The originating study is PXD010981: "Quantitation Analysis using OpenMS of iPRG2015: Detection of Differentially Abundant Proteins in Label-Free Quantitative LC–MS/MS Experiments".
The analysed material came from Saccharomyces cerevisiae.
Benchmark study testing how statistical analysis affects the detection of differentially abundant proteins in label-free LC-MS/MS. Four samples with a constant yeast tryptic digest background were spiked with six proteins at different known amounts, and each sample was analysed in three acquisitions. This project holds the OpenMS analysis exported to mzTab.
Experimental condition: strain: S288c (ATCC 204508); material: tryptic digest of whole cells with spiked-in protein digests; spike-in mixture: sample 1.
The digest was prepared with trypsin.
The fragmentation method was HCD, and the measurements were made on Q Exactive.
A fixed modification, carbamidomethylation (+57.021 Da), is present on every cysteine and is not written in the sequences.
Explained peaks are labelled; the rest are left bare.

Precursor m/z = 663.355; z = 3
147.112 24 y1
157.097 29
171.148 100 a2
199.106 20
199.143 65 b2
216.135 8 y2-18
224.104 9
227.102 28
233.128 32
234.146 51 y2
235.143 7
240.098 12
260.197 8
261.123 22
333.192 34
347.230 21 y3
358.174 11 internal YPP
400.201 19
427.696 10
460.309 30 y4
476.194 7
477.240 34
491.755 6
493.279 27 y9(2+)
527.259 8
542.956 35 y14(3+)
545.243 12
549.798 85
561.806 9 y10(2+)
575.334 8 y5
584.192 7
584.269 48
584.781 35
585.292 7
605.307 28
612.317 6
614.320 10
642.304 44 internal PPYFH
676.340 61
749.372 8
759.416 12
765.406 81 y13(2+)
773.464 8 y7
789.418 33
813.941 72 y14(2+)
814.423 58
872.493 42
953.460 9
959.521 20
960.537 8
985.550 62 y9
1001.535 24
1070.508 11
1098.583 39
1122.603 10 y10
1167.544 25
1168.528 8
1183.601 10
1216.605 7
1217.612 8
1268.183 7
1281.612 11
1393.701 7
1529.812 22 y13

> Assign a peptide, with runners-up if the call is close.
VVYPPYFHPDVVDLLSK, probability 0.99